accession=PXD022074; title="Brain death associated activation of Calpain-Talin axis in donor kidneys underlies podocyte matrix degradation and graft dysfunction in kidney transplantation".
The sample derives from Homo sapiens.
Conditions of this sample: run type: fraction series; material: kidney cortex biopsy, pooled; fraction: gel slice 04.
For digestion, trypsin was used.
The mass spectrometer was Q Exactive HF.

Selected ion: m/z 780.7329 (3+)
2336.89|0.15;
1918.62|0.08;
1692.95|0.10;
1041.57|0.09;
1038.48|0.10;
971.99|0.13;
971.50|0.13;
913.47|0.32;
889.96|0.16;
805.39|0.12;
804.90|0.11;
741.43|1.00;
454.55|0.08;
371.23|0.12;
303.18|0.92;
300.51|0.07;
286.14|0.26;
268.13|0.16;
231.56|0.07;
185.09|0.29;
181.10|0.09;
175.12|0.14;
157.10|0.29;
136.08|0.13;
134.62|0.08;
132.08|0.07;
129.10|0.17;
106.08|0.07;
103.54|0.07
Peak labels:
mz,ion
136.08,imm Y
157.10,a2
175.12,y1
185.09,b2
268.13,b3-H2O
286.14,b3
303.18,y2
741.43,y6
804.90,y14++
889.96,y16++
913.47,y8
971.50,y17++
1041.57,y9
Top hit: SPTLYGISHDDLKGDPLLDQR
Match probability: 0.99
Alternative assignments: -
Formula: C102H162N28O35 | Calculated monoisotopic mass: 2339.1757 Da | Error: +0.5 ppm | Intensity explained: 72% | Bond coverage: 10 of 20 | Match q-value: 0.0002 | From protein: U5 small nuclear ribonucleoprotein 200 kDa helicase (SNRNP200, O75643) | Protein's organism: Homo sapiens | Observed mass: 2339.177 Da | Residues the ladder does not order: S1-P2, G6-I7, S8-L12, G14-D15, P16-D19